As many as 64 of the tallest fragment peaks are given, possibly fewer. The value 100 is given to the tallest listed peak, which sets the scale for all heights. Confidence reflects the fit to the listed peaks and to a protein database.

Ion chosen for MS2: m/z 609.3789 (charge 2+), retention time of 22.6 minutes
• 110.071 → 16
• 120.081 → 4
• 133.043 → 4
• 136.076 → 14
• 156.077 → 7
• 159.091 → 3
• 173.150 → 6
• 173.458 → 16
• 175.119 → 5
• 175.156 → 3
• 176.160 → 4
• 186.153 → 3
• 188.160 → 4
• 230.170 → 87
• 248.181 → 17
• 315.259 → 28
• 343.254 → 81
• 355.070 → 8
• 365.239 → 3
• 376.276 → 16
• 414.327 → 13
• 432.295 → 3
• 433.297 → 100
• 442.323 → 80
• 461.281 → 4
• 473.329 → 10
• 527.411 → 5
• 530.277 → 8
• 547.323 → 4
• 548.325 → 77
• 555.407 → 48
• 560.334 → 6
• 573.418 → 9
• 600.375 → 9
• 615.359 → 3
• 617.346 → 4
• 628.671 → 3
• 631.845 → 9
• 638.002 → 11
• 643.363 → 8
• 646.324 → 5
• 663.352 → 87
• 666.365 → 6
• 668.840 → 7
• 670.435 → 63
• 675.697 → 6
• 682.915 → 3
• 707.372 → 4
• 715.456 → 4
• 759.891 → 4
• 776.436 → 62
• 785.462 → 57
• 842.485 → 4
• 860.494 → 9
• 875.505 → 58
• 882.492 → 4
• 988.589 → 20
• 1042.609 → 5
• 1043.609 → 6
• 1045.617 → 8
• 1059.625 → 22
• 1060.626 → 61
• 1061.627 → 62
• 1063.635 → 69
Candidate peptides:
* (tmt)-LVIN(deam)DGK(tmt) [secure, 99%]
Modifications: a TMT 6/10/11-plex tag on the N-terminus, deamidation on N4 and a TMT 6/10/11-plex tag on K7 | Calculated mass: 1216.7433 Da | Precursor error: -0.0 ppm | Bond coverage: 6 of 6 | Protein's organism: Homo sapiens
Labelled peaks:
• 110.071 → 16 "?"
• 120.081 → 4 "?"
• 133.043 → 4 "?"
• 136.076 → 14 "?"
• 156.077 → 7 "?"
• 159.091 → 3 "?"
• 173.150 → 6 "?"
• 173.458 → 16 "?"
• 175.119 → 5 "?"
• 175.156 → 3 "?"
• 176.160 → 4 "?"
• 186.153 → 3 "?"
• 188.160 → 4 "?"
• 230.170 → 87 "tag ion"
• 248.181 → 17 "?"
• 315.259 → 28 "a_1"
• 343.254 → 81 "b_1"
• 355.070 → 8 "?"
• 365.239 → 3 "?"
• 376.276 → 16 "y_1"
• 414.327 → 13 "a_2"
• 432.295 → 3 "?"
• 433.297 → 100 "y_2"
• 442.323 → 80 "b_2"
• 461.281 → 4 "?"
• 473.329 → 10 "?"
• 527.411 → 5 "a_3"
• 530.277 → 8 "?"
• 547.323 → 4 "?"
• 548.325 → 77 "y_3"
• 555.407 → 48 "b_3"
• 560.334 → 6 "?"
• 573.418 → 9 "?"
• 600.375 → 9 "prec-H2O^2"
• 615.359 → 3 "?"
• 617.346 → 4 "?"
• 628.671 → 3 "?"
• 631.845 → 9 "?"
• 638.002 → 11 "?"
• 643.363 → 8 "?"
• 646.324 → 5 "y_4-NH3"
• 663.352 → 87 "y_4"
• 666.365 → 6 "?"
• 668.840 → 7 "?"
• 670.435 → 63 "b_4"
• 675.697 → 6 "?"
• 682.915 → 3 "?"
• 707.372 → 4 "?"
• 715.456 → 4 "?"
• 759.891 → 4 "?"
• 776.436 → 62 "y_5"
• 785.462 → 57 "b_5"
• 842.485 → 4 "b_6"
• 860.494 → 9 "?"
• 875.505 → 58 "y_6"
• 882.492 → 4 "?"
• 988.589 → 20 "?"
• 1042.609 → 5 "?"
• 1043.609 → 6 "?"
• 1045.617 → 8 "?"
• 1059.625 → 22 "?"
• 1060.626 → 61 "?"
• 1061.627 → 62 "?"
• 1063.635 → 69 "?"

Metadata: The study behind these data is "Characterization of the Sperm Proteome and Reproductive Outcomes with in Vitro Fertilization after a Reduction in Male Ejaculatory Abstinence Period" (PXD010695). Source organism: Homo sapiens. Recorded for this sample: material: sperm from semen; clinical group: normal. The sample was digested using trypsin. Mass spectrometer Orbitrap Fusion, fragmentation HCD.